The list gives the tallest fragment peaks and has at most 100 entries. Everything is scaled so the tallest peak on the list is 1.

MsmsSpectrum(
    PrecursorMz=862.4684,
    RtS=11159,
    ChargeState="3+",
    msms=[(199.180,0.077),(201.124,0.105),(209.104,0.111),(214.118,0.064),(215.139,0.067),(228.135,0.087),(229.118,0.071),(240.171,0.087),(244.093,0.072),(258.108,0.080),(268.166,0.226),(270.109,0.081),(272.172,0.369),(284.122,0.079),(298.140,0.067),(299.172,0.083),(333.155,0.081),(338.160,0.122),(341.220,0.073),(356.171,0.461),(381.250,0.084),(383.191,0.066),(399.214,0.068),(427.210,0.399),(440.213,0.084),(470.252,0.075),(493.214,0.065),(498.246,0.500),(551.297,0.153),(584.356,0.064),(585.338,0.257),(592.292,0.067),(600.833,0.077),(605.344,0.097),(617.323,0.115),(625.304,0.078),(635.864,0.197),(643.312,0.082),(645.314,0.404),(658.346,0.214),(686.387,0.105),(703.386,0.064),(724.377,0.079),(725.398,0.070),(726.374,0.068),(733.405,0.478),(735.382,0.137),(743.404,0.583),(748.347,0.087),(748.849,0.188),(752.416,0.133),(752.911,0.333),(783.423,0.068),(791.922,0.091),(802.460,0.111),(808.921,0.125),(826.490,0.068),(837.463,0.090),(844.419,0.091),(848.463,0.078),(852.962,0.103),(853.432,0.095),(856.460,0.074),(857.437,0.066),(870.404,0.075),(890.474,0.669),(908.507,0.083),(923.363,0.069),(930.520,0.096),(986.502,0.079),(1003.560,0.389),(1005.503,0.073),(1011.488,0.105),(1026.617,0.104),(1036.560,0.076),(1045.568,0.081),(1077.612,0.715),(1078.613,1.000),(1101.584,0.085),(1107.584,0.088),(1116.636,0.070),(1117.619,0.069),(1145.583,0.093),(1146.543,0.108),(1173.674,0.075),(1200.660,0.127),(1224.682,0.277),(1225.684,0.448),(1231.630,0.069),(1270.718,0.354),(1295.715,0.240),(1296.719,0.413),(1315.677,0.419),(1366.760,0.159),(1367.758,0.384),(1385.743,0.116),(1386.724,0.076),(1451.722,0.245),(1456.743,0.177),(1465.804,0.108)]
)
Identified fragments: 268.166 int. PGL | 270.109 int. DPG | 298.140 int. PEA | 381.250 int. PGLL | 383.191 int. DPGL | 551.297 b10^2 | 585.338 y5 | 600.833 b11^2 | 635.864 y12^2 | 658.346 b12^2 | 686.387 y6 | 703.386 b6 | 725.398 y7-H2O | 726.374 y7-NH3 | 735.382 b14^2 | 743.404 y7 | 783.423 b15-NH3^2 | 791.922 b15^2 | 802.460 b7 | 848.463 b16^2 | 856.460 prec-H2O^3 | 890.474 y8 | 930.520 b8 | 1003.560 y9 | 1101.584 b10 | 1116.636 y10 | 1173.674 y11 | 1200.660 b11 | 1270.718 y12 | 1315.677 b12 | 1385.743 y13
Ranking:
#1 LPQH[+57.0215]LGVQGNVDPGLLFGTPEAIR - 20%
#2 [+57.0215]-LPQHLGVQGNVDPGLLFGTPEAIR - 10%
#3 another sequence or form - 70%
The doubt is over which residue is modified.

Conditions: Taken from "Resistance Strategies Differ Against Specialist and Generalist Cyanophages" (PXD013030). Sample details: organism: Synechococcus; treatment: cyanophage infection. Digest: trypsin. Run on Q Exactive, fragmented with HCD.